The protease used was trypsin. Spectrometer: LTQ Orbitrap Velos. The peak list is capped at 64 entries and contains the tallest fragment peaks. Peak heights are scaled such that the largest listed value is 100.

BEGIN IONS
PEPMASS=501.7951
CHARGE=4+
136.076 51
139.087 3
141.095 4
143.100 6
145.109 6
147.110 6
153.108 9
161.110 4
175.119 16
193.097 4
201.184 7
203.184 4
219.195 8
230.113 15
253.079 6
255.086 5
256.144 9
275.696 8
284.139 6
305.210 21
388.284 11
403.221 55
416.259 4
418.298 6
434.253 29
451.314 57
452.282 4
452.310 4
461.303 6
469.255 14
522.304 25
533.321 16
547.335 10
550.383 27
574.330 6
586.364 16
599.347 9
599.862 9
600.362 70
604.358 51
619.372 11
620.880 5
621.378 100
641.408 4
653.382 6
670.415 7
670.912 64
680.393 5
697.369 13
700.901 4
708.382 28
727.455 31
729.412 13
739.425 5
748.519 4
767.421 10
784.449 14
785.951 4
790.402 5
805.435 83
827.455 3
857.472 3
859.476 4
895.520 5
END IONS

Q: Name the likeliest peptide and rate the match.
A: [iTRAQ8plex]-ELGYK[iTRAQ8plex]PWAYLR
Probability correct: 0.99

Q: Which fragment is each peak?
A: 136.076 [imm. Y], 175.119 [y_1], 256.144 [PW-CO internal], 284.139 [PW internal], 305.210 [tag ion], 403.221 [y_6++], 434.253 [b_1], 522.304 [y_4], 547.335 [b_2], 600.362 [b_5++], 604.358 [b_3], 619.372 [y_7++], 700.901 [y_8++], 708.382 [y_5], 729.412 [y_9++], 739.425 [a_4], 767.421 [b_4], 785.951 [y_10++], 805.435 [y_6]